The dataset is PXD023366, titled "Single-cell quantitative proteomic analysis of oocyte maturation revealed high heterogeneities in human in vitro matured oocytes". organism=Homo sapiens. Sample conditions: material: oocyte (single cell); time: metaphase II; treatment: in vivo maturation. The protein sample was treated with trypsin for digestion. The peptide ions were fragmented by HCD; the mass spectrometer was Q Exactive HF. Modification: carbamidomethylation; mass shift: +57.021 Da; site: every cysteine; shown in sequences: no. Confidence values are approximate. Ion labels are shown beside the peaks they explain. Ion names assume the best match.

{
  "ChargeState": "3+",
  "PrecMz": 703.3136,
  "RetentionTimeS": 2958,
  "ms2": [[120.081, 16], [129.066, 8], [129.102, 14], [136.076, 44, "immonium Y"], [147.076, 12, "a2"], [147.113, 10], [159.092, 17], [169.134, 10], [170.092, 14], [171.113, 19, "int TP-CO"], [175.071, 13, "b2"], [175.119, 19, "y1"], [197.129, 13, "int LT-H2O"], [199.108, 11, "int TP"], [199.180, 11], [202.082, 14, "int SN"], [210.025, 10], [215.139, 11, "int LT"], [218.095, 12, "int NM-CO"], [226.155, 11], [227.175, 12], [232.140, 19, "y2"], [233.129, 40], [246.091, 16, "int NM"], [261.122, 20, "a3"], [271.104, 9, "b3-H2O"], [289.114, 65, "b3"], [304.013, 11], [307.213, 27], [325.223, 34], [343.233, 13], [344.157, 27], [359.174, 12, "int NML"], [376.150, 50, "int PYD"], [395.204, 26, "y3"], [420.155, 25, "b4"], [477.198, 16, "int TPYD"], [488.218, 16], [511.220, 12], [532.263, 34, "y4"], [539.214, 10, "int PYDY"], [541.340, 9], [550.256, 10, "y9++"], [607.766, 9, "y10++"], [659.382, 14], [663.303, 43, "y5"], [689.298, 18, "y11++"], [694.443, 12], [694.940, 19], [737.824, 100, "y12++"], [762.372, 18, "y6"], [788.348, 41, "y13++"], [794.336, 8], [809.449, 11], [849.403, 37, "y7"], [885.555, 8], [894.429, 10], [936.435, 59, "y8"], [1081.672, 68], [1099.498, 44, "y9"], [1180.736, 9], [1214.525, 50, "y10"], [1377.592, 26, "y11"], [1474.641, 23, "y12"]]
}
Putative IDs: {"SSNMLTPYDYSSVMHYGR": "99%"}
Formula: C91H134N24O30S2
Precursor error: +2.4 ppm
Bonds covered: 16 of 17
From protein: Astacin-like metalloendopeptidase (ASTL, Q6HA08)
Position in protein: 223-240
Taxon: Homo sapiens
Neutral mass: 2106.919 Da
Peptide ends: one end was not made by the enzyme